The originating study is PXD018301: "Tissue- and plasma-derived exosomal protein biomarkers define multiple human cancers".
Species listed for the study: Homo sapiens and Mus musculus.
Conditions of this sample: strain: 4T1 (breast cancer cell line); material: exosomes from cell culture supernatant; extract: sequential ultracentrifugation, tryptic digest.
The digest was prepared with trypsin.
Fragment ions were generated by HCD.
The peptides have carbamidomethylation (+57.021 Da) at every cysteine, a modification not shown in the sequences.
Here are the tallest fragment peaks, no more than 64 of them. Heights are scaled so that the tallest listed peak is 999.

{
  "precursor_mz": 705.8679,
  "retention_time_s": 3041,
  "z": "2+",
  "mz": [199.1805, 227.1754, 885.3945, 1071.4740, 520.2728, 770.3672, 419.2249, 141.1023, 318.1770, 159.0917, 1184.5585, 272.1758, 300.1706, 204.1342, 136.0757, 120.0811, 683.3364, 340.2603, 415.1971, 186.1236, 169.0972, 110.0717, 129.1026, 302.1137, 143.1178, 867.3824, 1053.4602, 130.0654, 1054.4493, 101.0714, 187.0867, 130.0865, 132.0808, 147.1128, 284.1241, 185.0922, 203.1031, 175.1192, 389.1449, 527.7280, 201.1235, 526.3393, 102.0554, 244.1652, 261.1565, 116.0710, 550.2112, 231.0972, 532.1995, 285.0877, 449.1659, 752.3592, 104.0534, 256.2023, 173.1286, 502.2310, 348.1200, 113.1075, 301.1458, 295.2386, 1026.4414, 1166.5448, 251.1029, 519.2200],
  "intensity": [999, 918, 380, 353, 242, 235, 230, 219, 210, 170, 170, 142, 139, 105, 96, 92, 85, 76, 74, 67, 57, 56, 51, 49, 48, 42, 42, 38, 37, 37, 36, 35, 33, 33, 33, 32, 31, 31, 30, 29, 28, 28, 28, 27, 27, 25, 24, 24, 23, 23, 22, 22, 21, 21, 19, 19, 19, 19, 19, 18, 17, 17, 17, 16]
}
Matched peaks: none
Best hit: none found
Measured neutral mass: 1409.721 Da